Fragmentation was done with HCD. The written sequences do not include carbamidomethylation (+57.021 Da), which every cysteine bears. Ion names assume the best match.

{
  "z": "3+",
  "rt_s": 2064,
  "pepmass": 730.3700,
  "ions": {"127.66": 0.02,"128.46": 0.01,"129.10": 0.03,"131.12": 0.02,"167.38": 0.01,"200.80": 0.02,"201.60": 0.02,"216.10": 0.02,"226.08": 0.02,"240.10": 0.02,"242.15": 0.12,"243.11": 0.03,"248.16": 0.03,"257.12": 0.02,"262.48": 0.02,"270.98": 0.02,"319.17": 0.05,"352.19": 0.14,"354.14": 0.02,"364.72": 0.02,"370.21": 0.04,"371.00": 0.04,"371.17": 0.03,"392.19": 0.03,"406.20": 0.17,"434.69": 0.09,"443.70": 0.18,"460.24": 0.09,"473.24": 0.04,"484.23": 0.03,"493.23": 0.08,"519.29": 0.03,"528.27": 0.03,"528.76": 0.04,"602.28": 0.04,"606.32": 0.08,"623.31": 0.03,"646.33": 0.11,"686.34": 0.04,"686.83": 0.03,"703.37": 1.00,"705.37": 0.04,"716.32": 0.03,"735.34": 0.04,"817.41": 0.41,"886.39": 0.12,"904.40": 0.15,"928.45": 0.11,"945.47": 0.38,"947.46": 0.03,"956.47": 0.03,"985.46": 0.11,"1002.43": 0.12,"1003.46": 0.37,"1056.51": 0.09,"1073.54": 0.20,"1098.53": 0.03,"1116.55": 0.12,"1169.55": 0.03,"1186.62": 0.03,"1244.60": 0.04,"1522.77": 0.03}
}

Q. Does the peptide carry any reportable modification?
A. No.

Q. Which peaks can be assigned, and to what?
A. [(216.10, "b3"), (242.15, "int(LQ)"), (243.11, "int(QN)"), (257.12, "int(QQ)"), (319.17, "y3"), (352.19, "y7^2"), (370.21, "int(LQQ)"), (371.17, "int(QQN)"), (406.20, "y4"), (443.70, "b9-H2O^2"), (473.24, "b5"), (493.23, "b10-H2O^2"), (519.29, "y5"), (528.27, "y10-H2O^2"), (528.76, "y10-NH3^2"), (602.28, "b6"), (606.32, "y6"), (686.34, "y7-NH3"), (686.83, "b13^2"), (703.37, "y7"), (716.32, "b7"), (735.34, "b14-NH3^2"), (817.41, "y8"), (886.39, "b9-H2O"), (904.40, "b9"), (928.45, "y9-NH3"), (945.47, "y9"), (985.46, "b10-H2O"), (1003.46, "b10"), (1056.51, "y10-NH3"), (1073.54, "y10"), (1098.53, "b11-H2O"), (1116.55, "b11"), (1186.62, "y11"), (1244.60, "b12")]

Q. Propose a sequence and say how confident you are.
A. {"SGAEKENTSVLQQNPSLSGSR": "strong"}

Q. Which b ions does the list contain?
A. b3, b5, b6, b7, b9, b10, b11, b12 and b13.

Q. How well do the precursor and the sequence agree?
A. With a calculated m/z of 730.3646, the error comes to +7.4 ppm.

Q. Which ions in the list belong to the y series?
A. y3, y4, y5, y6, y7, y8, y9, y10 and y11.

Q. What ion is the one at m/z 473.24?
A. Peak m/z 473.24 -> b5: the first 5 residues (SGAEK), charge 1+.